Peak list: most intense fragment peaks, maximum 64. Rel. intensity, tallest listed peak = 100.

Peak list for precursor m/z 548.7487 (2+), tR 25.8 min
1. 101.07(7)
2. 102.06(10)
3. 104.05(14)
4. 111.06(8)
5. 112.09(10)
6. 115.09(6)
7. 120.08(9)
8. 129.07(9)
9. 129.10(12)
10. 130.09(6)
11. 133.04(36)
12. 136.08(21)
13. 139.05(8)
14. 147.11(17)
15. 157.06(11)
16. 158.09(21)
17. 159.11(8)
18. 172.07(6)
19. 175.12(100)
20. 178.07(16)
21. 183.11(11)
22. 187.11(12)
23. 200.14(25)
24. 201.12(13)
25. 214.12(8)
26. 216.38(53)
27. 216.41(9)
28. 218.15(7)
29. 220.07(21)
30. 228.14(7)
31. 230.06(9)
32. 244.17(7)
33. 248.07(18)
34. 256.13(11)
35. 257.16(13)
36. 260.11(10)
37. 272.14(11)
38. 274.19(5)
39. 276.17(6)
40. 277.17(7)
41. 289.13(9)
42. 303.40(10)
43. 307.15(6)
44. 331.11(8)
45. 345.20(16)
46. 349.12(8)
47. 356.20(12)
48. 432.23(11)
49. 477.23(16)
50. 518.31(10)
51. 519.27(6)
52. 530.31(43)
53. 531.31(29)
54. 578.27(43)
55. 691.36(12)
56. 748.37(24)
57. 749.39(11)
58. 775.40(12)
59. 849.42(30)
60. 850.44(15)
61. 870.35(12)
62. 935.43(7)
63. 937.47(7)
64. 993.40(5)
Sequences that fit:
1) C(+57.02)STGITGMNR (99%)
Chemical formula: C41H73N15O16S2
Mass error: +2.5 ppm
Cleavages seen: 6 of 9
From protein: Chloride channel accessory 4B (Clca4b, Q3UW98)
Residues: 189-198
Taxon: Mus musculus
Order taken from the database: C1-S2, G7-N9
Peak labels: M immonium (104.05), R-NH3 immonium (112.09), a1 (133.04), y1-NH3 (158.09), y1 (175.12), a2 (220.07), b2-H2O (230.06), b2 (248.07), y2-NH3 (272.14), b3-H2O (331.11), b3 (349.12), y4 (477.23), y5 (578.27), y6 (691.36), y7 (748.37), y8 (849.42)

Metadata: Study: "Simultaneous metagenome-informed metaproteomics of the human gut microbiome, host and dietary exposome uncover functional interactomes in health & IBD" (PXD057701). Species in the dataset: Homo sapiens and Mus musculus. The protease here was trypsin. Dissociation method: HCD.